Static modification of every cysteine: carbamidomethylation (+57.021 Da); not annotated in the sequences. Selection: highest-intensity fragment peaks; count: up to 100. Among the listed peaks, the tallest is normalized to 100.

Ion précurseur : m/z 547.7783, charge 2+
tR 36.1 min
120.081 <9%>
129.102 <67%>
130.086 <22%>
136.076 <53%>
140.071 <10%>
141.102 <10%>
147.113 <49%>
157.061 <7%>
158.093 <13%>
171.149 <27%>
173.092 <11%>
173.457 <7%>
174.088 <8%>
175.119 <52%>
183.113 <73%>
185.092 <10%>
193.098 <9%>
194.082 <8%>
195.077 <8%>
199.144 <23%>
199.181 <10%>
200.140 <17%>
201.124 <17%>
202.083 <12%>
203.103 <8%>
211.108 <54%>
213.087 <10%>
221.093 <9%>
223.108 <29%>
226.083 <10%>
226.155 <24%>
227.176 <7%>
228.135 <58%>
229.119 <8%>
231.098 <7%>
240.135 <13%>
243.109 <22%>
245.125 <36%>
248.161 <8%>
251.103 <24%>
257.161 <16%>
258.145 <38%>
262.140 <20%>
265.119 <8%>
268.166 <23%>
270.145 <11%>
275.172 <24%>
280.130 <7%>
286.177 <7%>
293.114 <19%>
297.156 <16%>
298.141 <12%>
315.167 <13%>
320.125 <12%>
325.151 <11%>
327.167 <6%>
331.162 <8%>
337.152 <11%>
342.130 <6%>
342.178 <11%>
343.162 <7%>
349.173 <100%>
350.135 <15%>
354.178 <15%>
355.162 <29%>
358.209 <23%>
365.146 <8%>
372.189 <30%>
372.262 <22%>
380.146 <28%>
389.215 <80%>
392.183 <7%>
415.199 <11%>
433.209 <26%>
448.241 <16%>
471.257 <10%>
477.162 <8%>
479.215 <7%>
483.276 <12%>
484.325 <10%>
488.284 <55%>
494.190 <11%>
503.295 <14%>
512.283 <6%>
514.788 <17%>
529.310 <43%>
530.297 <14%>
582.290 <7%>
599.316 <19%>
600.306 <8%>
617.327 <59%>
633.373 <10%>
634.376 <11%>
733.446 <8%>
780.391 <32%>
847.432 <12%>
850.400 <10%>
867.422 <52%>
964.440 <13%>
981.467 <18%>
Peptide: LNSYEVNQK, 0.99
Monoisotopic mass: 1093.5404 Da
Mass error: +1.5 ppm
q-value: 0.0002
Source protein: 1-deoxy-D-xylulose-5-phosphate synthase (dxs, D5RBB8)
Residues: 455-463
Organism: Fusobacterium nucleatum
Neutral mass: 1093.542 Da
Stretches of unproven order: none
What each peak is: 389.215 [y3] | 129.102 [y1-H2O] | 617.327 [y5] | 228.135 [b2] | 488.284 [y4] | 211.108 [b2-NH3] | 136.076 [imm(Y)] | 867.422 [y7] | 147.113 [y1] | 258.145 [y2-NH3] | 780.391 [y6] | 372.189 [y3-NH3] | 380.146 [internal-SYE] | 275.172 [y2] | 130.086 [y1-NH3] | 599.316 [y5-H2O] | 981.467 [y8] | 200.140 [a2] | 297.156 [b3-H2O] | 257.161 [y2-H2O] | 964.440 [y8-NH3] | 315.167 [b3] | 298.141 [b3-NH3] | 342.178 [internal-VNQ] | 325.151 [internal-EVN-H2O] | 494.190 [internal-NSYE] | 471.257 [y4-NH3] | 850.400 [y7-NH3] | 365.146 [internal-NSY] | 600.306 [y5-NH3] | 343.162 [internal-EVN] | 479.215 [internal-SYEV] | 392.183 [internal-YEV]

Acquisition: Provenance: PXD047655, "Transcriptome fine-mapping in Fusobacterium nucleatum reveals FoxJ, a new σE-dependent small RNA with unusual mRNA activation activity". Sample origin: Fusobacterium nucleatum subsp. nucleatum ATCC 23726. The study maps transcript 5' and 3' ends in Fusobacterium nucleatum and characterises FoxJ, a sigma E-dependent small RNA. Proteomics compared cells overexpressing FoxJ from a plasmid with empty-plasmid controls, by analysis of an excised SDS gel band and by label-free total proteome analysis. Recorded for this sample: strain: ATCC 23726; material: cells; genome: NZ_CP028109.1. The digesting enzyme was trypsin. Data were collected with HCD fragmentation on Orbitrap Fusion.